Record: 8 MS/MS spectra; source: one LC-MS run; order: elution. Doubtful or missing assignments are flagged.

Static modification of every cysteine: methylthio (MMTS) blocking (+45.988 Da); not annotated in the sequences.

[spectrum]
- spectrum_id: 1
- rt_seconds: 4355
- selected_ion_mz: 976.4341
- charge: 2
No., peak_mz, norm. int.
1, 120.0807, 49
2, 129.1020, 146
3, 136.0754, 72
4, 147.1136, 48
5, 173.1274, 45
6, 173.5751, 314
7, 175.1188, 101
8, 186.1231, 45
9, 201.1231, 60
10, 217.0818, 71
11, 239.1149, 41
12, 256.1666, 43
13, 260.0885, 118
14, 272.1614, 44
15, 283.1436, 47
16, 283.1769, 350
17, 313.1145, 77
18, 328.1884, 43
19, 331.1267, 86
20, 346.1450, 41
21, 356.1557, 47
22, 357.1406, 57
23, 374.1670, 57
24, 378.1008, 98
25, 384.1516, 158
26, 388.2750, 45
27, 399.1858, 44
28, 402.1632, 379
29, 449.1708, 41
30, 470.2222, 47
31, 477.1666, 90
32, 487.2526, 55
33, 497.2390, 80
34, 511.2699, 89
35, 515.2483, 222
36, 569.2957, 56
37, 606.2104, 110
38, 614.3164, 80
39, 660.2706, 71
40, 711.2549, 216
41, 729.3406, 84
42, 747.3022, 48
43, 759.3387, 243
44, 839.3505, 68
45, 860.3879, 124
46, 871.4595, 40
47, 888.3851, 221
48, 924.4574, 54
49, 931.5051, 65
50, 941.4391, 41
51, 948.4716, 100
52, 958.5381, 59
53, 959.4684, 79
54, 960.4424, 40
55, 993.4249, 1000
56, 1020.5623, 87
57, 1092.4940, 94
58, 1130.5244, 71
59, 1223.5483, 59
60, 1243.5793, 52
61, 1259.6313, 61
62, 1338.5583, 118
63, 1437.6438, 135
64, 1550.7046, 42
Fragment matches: y6 (711.2549) | y7 (839.3505) | y9 (993.4249) | y10 (1092.4940) | y11 (1223.5483) | y12 (1338.5583) | y13 (1437.6438) | y14 (1550.7046) | b3 (260.0885) | b4 (331.1267) | b5 (402.1632) | b6 (515.2483) | b7 (614.3164) | b8 (729.3406) | b9 (860.3879) | y2-H2O (217.0818) | b4-H2O (313.1145) | b5-H2O (384.1516) | b6-H2O (497.2390) | b10-H2O (941.4391) | a5 (374.1670) | a6 (487.2526) | int(GK) (186.1231) | int(AAI) (256.1666) | int(PGK) (283.1769) | int(IVD) (328.1884) | int(VDM) (346.1450) | int(PMC) (378.1008) | int(PMCV) (477.1666) | int(PGKPM) (511.2699) | int(PMCVE) (606.2104) | int(PGKPMC) (660.2706)
Top candidate: SGDAAIVDMVPGKPMCVES
Chance of being right: 0.99
Monoisotopic mass: 1950.8559 Da | Explained intensity: 63% | Observed mass: 1950.854 Da | Peptide ends: one end was not made by the enzyme

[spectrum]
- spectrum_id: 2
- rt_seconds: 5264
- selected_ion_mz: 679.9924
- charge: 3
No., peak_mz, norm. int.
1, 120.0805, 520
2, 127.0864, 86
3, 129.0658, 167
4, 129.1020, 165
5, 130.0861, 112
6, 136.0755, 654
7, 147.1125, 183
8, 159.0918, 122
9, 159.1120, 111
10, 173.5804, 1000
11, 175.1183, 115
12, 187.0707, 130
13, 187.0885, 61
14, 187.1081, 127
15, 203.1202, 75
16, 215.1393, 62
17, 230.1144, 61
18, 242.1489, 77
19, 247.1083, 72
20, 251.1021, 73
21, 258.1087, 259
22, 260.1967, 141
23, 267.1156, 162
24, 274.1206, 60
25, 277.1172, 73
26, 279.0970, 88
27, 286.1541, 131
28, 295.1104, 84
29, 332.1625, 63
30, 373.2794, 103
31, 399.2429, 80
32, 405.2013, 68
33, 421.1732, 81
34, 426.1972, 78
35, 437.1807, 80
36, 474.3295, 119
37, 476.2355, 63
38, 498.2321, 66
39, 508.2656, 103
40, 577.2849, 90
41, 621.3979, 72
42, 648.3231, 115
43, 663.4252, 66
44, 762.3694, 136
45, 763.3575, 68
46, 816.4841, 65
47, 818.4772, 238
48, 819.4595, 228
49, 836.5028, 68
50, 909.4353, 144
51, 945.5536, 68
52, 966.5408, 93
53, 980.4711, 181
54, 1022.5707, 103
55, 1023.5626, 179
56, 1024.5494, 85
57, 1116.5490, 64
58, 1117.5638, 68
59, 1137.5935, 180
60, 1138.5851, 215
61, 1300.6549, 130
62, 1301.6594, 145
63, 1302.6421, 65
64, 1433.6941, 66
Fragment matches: y1 (147.1125) | y2 (260.1967) | y3 (373.2794) | y4 (474.3295) | y5 (621.3979) | y7 (818.4772) | y9 (1022.5707) | y10 (1137.5935) | y11 (1300.6549) | b2 (129.0658) | b3 (258.1087) | b4 (421.1732) | y1-H2O (129.1020) | y1-NH3 (130.0861) | a3 (230.1144) | int(T[Dehydrated]FT) (332.1625) | immonium F (120.0805) | immonium Y (136.0755) | y11 isotope (1301.6594)
Top candidate: AGEYSVMYDGFNT[Dehydrated]FTILK
Chance of being right: 0.80
Next best: AGEYSVMYD[Dehydrated]GFNTFTILK (0.05)
The fragments leave the site open.
Observed mass: 2036.955 Da

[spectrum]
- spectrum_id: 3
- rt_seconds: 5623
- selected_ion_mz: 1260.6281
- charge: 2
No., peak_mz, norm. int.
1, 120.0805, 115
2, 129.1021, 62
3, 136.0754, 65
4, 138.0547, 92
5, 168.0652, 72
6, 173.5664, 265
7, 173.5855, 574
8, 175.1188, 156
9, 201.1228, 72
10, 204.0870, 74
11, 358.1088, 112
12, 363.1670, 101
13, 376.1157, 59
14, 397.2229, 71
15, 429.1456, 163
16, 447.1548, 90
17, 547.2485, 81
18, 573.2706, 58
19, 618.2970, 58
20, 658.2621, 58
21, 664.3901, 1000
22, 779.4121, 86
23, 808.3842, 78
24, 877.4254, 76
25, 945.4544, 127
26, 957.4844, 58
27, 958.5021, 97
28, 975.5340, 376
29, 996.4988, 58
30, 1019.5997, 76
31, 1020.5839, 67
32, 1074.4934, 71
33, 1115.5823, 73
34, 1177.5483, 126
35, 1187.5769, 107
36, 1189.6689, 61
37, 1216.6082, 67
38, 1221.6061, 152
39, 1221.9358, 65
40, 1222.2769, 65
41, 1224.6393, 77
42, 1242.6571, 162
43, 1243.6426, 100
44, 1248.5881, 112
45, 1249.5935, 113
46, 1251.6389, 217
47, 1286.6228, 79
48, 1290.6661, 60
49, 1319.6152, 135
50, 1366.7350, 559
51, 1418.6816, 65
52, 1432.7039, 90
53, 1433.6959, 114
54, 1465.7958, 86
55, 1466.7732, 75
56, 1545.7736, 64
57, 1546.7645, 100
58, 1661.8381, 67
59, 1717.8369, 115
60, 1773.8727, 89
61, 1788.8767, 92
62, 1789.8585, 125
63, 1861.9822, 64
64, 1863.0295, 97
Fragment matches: y1 (175.1188) | y7 (877.4254) | y10 (1177.5483) | y11 (1248.5881) | y12 (1319.6152) | y13 (1432.7039) | y14 (1545.7736) | y16 (1717.8369) | y17 (1788.8767) | b5 (547.2485) | b6 (618.2970) | y11 isotope (1249.5935) | y13 isotope (1433.6959) | y14 isotope (1546.7645)
Top candidate: ATM[Oxidation]NLALAGDILAAGQDAQCQLLR selected as M+1
Chance of being right: 0.90
Monoisotopic mass: 2518.2342 Da | Explained intensity: 18% | Observed mass: 2519.242 Da (M+1 peak)

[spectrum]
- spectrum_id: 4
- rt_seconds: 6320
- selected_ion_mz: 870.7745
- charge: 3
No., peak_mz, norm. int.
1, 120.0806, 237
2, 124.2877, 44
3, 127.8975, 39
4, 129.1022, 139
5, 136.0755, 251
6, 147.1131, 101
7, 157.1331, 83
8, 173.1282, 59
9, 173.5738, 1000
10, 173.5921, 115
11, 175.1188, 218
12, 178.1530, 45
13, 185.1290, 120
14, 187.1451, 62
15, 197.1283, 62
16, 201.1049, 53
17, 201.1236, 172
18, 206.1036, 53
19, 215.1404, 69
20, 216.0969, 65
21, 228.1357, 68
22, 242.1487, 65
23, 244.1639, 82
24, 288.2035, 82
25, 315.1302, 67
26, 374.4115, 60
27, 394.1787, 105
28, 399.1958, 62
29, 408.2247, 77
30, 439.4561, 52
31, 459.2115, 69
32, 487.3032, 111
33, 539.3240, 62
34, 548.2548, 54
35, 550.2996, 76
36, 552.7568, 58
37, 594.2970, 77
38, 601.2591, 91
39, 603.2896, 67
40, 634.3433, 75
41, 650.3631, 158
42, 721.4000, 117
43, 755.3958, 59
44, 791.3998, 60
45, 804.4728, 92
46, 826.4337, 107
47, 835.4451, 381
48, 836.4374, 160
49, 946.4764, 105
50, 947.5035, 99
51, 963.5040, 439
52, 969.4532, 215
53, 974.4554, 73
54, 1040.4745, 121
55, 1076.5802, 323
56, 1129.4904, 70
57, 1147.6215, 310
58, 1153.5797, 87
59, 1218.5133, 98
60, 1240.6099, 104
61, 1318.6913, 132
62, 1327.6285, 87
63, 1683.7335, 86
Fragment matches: y1 (175.1188) | y2 (288.2035) | y4 (487.3032) | y5 (650.3631) | y6 (721.4000) | y7 (835.4451) | y8 (963.5040) | y9 (1076.5802) | y10 (1147.6215) | b6 (539.3240) | b8 (755.3958) | b9 (826.4337) | y8-NH3 (946.4764) | b5-H2O (408.2247) | b13-H2O (1218.5133) | immonium Y (136.0755)
Top candidate: GPSIALDTACSSSLLALQNAYQAIR selected as M+1
Chance of being right: 0.99
Monoisotopic mass: 2608.2989 Da | Explained intensity: 37% | Observed mass: 2609.302 Da (M+1 peak)

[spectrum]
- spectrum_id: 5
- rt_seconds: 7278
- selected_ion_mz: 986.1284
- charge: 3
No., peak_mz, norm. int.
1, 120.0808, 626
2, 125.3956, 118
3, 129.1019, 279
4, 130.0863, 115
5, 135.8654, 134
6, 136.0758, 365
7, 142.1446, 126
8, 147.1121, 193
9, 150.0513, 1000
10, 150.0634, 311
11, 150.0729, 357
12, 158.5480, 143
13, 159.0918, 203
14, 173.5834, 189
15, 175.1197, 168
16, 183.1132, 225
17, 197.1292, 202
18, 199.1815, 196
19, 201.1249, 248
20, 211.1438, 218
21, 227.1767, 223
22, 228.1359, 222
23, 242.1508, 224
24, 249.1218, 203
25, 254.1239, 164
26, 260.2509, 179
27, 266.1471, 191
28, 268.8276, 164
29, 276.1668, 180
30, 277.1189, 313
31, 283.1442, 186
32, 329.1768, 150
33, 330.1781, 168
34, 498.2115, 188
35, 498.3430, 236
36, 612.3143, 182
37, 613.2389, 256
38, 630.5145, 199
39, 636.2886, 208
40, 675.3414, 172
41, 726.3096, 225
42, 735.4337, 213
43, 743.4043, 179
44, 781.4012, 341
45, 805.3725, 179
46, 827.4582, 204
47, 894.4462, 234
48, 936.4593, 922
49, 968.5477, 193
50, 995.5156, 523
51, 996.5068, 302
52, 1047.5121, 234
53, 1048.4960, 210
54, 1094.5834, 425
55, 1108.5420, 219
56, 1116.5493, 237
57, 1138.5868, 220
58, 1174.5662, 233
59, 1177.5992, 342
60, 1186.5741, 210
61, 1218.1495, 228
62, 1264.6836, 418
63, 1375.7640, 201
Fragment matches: y1 (147.1121) | y4 (498.2115) | y5 (613.2389) | y6 (726.3096) | y8 (936.4593) | y10 (1177.5992) | b2 (227.1767) | b7 (827.4582) | y1-H2O (129.1019) | y1-NH3 (130.0863) | y9-NH3 (1047.5121) | a2 (199.1815) | immonium F (120.0808)
Top candidate: LLEETQLDMSEFDN[Deamidated]LLQPIIDTCTK
Chance of being right: 0.80
Observed mass: 2955.363 Da

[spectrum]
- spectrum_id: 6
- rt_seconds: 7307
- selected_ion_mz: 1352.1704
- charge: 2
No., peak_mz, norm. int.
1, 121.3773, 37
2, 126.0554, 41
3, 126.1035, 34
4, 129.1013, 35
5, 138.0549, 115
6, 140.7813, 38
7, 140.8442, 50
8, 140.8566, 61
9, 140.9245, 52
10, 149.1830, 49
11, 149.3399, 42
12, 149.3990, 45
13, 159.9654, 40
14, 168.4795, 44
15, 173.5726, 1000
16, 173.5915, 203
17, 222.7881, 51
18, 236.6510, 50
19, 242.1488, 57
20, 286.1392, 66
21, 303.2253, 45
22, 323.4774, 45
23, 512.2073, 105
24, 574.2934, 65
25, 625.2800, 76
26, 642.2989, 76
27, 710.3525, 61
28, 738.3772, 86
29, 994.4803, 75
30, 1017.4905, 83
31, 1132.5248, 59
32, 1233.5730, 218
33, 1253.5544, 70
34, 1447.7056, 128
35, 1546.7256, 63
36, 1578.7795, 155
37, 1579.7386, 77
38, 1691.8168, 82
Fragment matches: y5 (574.2934) | y9 (1017.4905) | y10 (1132.5248) | y11 (1233.5730) | y13 (1447.7056) | y15 (1691.8168) | b6 (642.2989) | b5-NH3 (512.2073) | b6-NH3 (625.2800) | b7-NH3 (738.3772) | b9-NH3 (994.4803) | int(DIG) (286.1392)
Top candidate: QDIGDILQQIMTITDQSLDEAQAR selected as M+1
Chance of being right: 0.90
Monoisotopic mass: 2701.3229 Da | Explained intensity: 30% | Observed mass: 2702.326 Da (M+1 peak)

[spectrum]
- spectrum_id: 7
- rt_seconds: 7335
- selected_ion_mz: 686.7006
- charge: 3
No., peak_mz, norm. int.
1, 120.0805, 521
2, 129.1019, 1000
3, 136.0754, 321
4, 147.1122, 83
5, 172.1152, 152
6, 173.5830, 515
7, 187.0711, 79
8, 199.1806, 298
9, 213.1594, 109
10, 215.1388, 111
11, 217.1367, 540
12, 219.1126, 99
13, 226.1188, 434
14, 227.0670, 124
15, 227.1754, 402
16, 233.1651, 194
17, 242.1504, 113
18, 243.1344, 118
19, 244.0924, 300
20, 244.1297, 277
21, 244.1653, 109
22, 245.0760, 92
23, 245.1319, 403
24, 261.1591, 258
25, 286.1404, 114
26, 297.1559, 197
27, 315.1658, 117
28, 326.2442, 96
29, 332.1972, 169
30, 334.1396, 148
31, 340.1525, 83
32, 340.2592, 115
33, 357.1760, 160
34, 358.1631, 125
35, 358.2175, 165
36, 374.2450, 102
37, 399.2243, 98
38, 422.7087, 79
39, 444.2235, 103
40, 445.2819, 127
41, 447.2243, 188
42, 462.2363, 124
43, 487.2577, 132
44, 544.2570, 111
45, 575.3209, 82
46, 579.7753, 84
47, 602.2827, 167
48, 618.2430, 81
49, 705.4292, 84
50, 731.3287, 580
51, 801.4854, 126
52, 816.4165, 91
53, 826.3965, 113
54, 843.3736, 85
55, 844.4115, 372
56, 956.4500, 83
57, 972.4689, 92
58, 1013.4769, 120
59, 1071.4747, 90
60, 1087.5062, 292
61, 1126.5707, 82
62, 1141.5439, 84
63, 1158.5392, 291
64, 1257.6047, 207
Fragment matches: no assignments
Top candidate: unassigned
Observed mass: 2057.080 Da

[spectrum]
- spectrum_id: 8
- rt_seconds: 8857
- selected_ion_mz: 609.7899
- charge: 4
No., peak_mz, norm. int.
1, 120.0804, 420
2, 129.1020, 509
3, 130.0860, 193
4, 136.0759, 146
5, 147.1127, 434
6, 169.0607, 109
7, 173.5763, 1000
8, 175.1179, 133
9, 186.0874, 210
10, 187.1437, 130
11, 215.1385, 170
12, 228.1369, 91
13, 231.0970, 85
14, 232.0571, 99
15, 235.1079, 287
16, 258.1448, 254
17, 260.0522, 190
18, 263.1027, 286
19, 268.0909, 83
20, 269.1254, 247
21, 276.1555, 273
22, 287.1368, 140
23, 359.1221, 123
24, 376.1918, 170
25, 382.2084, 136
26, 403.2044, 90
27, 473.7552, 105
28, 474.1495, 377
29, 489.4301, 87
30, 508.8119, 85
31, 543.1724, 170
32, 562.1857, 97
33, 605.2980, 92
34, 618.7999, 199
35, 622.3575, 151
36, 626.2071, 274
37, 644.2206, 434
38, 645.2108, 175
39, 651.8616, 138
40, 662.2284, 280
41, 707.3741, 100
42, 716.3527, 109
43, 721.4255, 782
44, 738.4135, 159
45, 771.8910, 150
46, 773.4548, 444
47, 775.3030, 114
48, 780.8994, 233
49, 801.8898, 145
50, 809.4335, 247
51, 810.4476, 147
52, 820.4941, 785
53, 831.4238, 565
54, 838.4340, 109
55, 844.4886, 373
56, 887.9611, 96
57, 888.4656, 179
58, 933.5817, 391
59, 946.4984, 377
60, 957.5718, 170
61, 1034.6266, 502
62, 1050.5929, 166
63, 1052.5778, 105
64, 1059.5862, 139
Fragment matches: y1 (147.1127) | y2 (276.1555) | y6 (738.4135) | y7 (809.4335) | y8 (946.4984) | y8++ (473.7552) | y9 (1059.5862) | y11++ (651.8616) | y13++ (780.8994) | y14++ (831.4238) | y15++ (887.9611) | b6 (662.2284) | b7 (775.3030) | y1-H2O (129.1020) | y1-NH3 (130.0860) | y2-H2O (258.1448) | y12-H2O++ (707.3741) | y13-H2O++ (771.8910) | b2-H2O (260.0522) | b3-H2O (359.1221) | b4-H2O (474.1495) | b5-H2O (543.1724) | b6-H2O (644.2206) | immonium F (120.0804) | y15++ isotope (888.4656)
Top candidate: QCVDS[Dehydrated]TLTEEDKIHATTFIEK
Chance of being right: 0.35
Next best: QCVD[Dehydrated]STLTEEDKIHATTFIEK (0.35); QCVDST[Dehydrated]LTEEDKIHATTFIEK (0.20)
The fragments leave the site open.
Observed mass: 2435.130 Da

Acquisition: This one is from Mus musculus. The study compares the lacrimal gland proteome of a mouse model of Sjögren's disease and aqueous-deficient dry eye with wild-type control mice. Lacrimal glands from 38-week-old male NOD-derived NOR/LtJ mice and age- and sex-matched BALB/c controls were analysed by label-free quantitative proteomics. Conditions of this sample: material: lacrimal gland; strain: BALB/c; health: healthy control; time: 38 weeks of age; extract: urea lysate, S-Trap tryptic digest. The protease used was trypsin. Instrument: Orbitrap Fusion ETD (fragmentation by HCD).